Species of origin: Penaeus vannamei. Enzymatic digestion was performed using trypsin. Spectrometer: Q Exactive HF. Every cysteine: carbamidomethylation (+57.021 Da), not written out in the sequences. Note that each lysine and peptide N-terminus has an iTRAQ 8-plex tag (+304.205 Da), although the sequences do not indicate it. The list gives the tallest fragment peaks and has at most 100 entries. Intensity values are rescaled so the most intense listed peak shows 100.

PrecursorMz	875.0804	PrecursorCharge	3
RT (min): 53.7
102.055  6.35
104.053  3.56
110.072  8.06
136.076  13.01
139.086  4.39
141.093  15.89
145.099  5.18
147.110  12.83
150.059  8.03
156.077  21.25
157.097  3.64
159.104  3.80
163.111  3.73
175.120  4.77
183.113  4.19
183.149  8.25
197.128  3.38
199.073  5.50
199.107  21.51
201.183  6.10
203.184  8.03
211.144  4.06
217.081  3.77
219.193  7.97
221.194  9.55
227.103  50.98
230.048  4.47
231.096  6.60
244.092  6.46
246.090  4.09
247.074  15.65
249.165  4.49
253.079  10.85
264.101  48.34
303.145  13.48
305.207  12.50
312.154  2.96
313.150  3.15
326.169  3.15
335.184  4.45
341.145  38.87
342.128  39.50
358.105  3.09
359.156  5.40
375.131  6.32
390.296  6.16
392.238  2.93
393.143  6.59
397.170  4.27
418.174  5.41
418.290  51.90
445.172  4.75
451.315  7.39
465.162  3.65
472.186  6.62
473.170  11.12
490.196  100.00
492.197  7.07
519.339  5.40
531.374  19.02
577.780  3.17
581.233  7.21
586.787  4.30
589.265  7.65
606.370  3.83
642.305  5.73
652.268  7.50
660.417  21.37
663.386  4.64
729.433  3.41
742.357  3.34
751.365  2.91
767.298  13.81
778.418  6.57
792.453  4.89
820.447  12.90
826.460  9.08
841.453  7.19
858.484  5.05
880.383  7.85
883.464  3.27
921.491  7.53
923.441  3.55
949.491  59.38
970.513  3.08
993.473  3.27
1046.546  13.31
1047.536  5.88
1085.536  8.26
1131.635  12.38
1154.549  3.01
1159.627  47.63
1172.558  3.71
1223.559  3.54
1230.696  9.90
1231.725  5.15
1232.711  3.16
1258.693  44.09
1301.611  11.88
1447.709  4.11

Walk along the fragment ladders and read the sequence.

At charge 3+, a precursor m/z of 875.0804 gives a neutral mass of 2622.219 Da.

y ladder from the C-terminus, baseline water + proton = 19.018:
y1 156.077: +137.059 = H
y2 303.145: +147.068 = F
y3 418.174: +115.029 = D
y4 581.233: +163.059 = Y
y5 652.268: +71.035 = A
y6 767.298: +115.030 = D
y7 880.383: +113.085 = L/I
y8 993.473: +113.090 = L/I
y10 1223.559: +230.086 = maybe E + T; order not shown
Remaining mass between the last y ion and MH+: 1399.67 = a gap of unknown composition

In the b series, reading runs from the N-terminus and begins at a proton (1.007):
b1 418.290: +417.283 = L/I with the terminal +304.21
b2 519.339: +101.049 = T
b3 606.370: +87.031 = S
b4 663.386: +57.016 = G
b5 826.460: +163.074 = Y
b7 970.513: +144.053 = maybe G + S; order not shown
b8 1085.536: +115.023 = D
b9 1172.558: +87.022 = S
b10 1301.611: +129.053 = E

From b 1301.611, y 1223.559 and the neutral mass: 99.06 = V

That gives LTSGY[144.053]DSEV[230.086]LLDAYDFH; these steps do not settle the rest. Each L may be isoleucine.

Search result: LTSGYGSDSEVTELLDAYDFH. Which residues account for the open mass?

The gap of 144.053 is GS, calculated 144.053.
The gap of 230.086 is TE, calculated 230.090.
Total: 2622.228 Da calculated, 2622.219 Da from the precursor.

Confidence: 99%
Marked peaks:
- imm E, 102.055
- imm H, 110.072
- imm Y, 136.076
- y1, 156.077
- y2, 303.145
- a1, 390.296
- y3, 418.174
- b1, 418.290
- b2, 519.339
- y4, 581.233
- b3, 606.370
- y5, 652.268
- b4, 663.386
- y6, 767.298
- b5, 826.460
- y7, 880.383
- b7, 970.513
- y8, 993.473
- b8, 1085.536
- b9-H2O, 1154.549
- b9, 1172.558
- y10, 1223.559
- b10, 1301.611